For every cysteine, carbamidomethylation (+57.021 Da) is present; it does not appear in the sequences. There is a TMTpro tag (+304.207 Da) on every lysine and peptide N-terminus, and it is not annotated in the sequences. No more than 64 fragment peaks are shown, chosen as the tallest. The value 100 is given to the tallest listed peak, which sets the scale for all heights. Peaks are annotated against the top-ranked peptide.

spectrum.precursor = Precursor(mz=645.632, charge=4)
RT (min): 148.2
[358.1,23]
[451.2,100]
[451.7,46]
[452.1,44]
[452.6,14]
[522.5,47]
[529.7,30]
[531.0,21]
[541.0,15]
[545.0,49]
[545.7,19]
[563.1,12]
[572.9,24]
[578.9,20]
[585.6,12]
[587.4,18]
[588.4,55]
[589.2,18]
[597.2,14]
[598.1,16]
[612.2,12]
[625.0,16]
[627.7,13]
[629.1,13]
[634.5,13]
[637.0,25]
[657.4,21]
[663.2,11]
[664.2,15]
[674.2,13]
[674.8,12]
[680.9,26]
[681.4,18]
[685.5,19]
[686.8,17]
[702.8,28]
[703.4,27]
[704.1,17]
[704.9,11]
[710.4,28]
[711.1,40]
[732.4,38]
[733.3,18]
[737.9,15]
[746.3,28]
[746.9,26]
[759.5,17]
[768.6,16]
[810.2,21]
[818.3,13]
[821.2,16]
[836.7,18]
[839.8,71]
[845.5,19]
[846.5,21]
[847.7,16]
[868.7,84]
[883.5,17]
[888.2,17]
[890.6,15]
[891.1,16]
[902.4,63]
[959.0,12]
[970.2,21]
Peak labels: 451.2 = y1 | 839.8 = y14(2+) | 902.4 = b6 or b15(2+) | 588.4 = y9(2+) or b8(2+) | 522.5 = y2 | 732.4 = b4 | 746.3 = y13(2+) | 702.8 = b11(2+) or y12(2+) | 810.2 = b13(2+) | 845.5 = b5 or b14(2+) | 733.3 = b4 13C | 759.5 = b12(2+) or y5-H2O | 890.6 = y6 | 664.2 = y4 | 674.2 = b10(2+)
Proposed peptide: QVSLLGWSDGGITALIAAAK
ID confidence: secure, 99%
Next best: nothing close
Modifications: only the fixed ones; Formula: C105[13C]14H197N25[15N]4O33; Theoretical neutral mass: 2578.4980 Da; Intensity explained: 34%; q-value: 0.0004; Taxon: Mus musculus; Order not fixed by the main ion series: Q1-L4, L5-G6, S8-G10, G11-T13

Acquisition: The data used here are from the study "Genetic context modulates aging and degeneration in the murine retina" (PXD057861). The sample material stems from Mus musculus. Proteomics part of a multi-omics study of retinal aging across nine genetically diverse mouse strains (C57BL/6J, 129S1/SvImJ, NZO/HlLtJ, WSB/EiJ, CAST/EiJ, PWK/PhJ, NOD/ShiLtJ, A/J, BALB/cJ) at 4, 12 and 18+ months in both sexes. Retinal samples were randomized into TMTpro 16-plex multiplexes with a pooled carrier channel, so each run mixes strains and ages. Sample conditions: material: retina; mixed conditions: nine mouse strains at 4, 12 and 18 months, both sexes, plus pooled carrier channel. The protein sample was treated with trypsin for digestion. Instrument used: Orbitrap Eclipse. Fragmentation used: CID. Fragments were measured at unit resolution, so match them within 0.5 m/z.